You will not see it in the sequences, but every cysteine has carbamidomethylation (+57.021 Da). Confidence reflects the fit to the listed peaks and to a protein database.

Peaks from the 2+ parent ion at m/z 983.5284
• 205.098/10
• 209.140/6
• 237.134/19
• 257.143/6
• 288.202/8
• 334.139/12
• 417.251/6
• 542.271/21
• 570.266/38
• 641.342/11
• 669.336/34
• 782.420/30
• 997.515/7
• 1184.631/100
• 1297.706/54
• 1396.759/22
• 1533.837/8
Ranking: {"GFEVHVLPQNVTIDEIR": 0.99}
PTMs: none
Precursor error: +5.2 ppm
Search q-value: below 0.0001
Observed mass: 1965.042 Da
Order not fixed by the main ion series: G1-F2, P8-D14, I16-R17
What each peak is: [(205.10, "b2"), (209.14, "int VH-CO"), (237.13, "int VH"), (288.20, "y2"), (334.14, "b3"), (417.25, "y3"), (542.27, "a5"), (570.27, "b5"), (641.34, "a6"), (669.34, "b6"), (782.42, "b7"), (1184.63, "y10"), (1297.71, "y11"), (1533.84, "y13")]

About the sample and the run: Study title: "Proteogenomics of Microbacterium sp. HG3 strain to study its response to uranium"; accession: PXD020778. The sample was sourced from Microbacterium sp. Digested with trypsin. MS used: Q Exactive HF.